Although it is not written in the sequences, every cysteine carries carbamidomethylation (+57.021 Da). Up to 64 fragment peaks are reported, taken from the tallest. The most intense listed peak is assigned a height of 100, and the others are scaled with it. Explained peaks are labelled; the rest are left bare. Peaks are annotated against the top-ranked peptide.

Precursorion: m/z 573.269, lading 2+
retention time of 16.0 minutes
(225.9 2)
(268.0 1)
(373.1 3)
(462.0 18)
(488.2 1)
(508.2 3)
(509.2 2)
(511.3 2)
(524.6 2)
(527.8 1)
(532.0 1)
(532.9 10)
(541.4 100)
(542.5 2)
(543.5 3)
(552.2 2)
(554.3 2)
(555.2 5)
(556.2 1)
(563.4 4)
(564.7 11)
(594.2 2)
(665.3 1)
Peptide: unassigned

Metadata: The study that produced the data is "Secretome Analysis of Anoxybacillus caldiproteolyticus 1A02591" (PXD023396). The biological source of the sample is Thermaerobacillus caldiproteolyticus. Sample details: strain: 1A02591; material: culture supernatant (secretome); medium: casein medium (0.3% casein, 0.2% yeast extract, artificial seawater, pH 7.5); time: 12 h growth at 55°C; extract: TCA/acetone precipitated proteins, trypsin digest; genome: JAEILW000000000. For digestion, trypsin was used. The fragmentation method was CID, and the measurements were made on LTQ Orbitrap Elite. Low-resolution MS/MS; allow 0.5 m/z on fragment masses.